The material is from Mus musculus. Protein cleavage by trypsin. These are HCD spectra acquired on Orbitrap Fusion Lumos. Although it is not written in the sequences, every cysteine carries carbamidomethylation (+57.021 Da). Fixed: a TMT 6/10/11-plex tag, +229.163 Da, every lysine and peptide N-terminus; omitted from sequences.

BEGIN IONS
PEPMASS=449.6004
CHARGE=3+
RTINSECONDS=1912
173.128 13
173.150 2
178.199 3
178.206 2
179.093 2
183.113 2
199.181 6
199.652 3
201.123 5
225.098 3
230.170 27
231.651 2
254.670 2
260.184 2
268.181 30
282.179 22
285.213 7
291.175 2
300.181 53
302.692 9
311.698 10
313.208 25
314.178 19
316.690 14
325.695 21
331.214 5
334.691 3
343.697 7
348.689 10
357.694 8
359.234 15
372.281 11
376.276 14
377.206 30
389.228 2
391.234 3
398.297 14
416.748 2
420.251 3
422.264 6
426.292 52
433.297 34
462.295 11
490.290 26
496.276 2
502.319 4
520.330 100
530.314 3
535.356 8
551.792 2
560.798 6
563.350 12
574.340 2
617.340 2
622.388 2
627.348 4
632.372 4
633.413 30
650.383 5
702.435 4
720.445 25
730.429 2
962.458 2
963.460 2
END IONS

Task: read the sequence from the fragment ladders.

The neutral mass of the precursor (m/z 449.6004, 3+) is 1345.779 Da.

Series: y; read from: C-terminus; start: water plus a proton (19.018):
y1 376.276: +357.258 = K(+229.16)
y2 433.297: +57.021 = G
y3 520.330: +87.033 = S
y4 633.413: +113.083 = L/I
y5 720.445: +87.032 = S
From the end of the y ladder to the whole peptide (MH+): 626.34 = a stretch that the mass alone does not identify

For the b series, read from the N-terminus and start from a proton (1.007):
b1 377.206: +376.199 = M(+15.99) with the terminal +229.16
b2 490.290: +113.084 = L/I
b3 627.348: +137.058 = H

M(ox)IHSLSGK, calculated mass 1345.779 Da, is the peptide that was matched. These steps cannot tell L from I.

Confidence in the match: 99%
Labelled peaks: {"int(SL-CO)": 173.128, "int(SL-H2O)": 183.113, "int(SL)": 201.123, "int(HS)": 225.098, "tag ion": 230.170, "b3²⁺": 314.178, "b4-H2O²⁺": 348.689, "b4²⁺": 357.694, "y1": 376.276, "b1": 377.206, "y6-H2O²⁺": 420.251, "b2-CH4SO": 426.292, "y2": 433.297, "a2": 462.295, "b2": 490.290, "y3-H2O": 502.319, "y3": 520.330, "b3-CH4SO": 563.350, "b3": 627.348, "y4": 633.413, "b4-CH4SO": 650.383, "y5-H2O": 702.435, "y5": 720.445}